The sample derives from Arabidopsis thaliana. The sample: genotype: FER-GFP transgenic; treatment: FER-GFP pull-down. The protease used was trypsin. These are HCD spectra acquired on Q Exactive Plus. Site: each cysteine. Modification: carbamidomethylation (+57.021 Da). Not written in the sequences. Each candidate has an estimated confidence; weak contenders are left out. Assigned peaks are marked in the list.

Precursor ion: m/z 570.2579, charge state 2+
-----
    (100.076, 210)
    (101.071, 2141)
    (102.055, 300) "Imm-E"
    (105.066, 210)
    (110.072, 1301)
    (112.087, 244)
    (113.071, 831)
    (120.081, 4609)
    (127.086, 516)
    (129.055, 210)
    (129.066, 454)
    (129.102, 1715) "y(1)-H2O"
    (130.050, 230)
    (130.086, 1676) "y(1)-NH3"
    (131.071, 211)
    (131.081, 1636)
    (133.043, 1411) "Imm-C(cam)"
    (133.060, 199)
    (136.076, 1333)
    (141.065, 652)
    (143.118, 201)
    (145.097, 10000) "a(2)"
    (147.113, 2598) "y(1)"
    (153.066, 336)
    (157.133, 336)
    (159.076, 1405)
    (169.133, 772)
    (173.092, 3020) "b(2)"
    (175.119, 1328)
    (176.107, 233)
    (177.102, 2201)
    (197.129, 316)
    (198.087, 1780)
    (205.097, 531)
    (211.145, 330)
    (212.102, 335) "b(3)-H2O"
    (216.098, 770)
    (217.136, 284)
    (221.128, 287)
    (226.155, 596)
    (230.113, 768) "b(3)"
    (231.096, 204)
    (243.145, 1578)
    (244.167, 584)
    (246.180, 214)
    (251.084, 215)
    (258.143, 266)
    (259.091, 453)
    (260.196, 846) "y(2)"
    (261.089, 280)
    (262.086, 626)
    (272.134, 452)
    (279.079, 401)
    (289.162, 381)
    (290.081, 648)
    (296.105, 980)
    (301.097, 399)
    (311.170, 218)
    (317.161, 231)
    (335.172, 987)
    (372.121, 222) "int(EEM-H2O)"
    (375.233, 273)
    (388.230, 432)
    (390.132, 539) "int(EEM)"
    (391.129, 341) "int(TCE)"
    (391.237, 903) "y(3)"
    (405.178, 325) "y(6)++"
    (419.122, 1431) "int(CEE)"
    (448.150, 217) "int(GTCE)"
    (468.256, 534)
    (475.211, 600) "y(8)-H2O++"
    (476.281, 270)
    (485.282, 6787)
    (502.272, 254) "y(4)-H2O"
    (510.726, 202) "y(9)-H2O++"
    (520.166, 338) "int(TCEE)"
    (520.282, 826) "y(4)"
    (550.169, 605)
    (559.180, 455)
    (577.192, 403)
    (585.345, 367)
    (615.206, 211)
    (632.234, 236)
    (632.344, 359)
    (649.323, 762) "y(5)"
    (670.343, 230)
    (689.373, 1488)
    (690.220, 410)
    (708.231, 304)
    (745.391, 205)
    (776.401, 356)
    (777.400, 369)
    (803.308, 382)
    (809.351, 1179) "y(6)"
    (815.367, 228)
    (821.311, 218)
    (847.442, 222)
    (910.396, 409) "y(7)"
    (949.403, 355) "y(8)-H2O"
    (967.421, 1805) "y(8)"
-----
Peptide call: TAGTCEEMIK (possible, 50%); alternatively TAGTCEEMLK (possible, 50%)
I/L variants: identical fragment masses.
Neutral mass: 1138.501 Da